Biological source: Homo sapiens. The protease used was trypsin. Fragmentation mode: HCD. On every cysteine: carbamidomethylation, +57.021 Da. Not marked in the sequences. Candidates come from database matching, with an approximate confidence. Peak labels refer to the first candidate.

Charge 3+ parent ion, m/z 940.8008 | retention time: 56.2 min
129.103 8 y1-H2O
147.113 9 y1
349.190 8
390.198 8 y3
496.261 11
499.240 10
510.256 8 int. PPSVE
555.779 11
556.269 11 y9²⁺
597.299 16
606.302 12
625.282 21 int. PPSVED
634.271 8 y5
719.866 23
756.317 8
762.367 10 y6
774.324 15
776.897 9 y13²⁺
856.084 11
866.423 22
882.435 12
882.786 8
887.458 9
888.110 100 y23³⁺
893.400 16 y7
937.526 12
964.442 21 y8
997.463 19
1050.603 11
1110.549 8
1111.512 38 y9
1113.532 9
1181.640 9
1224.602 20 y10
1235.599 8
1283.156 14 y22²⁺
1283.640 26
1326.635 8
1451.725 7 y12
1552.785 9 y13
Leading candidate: ASPPSVEDLQMLTNILFAMKEDNEK
Confidence: highly likely
Also possible: none close
PTMs: none
Precursor error: +3.0 ppm
Intensity explained: 53%
Observed mass: 2819.381 Da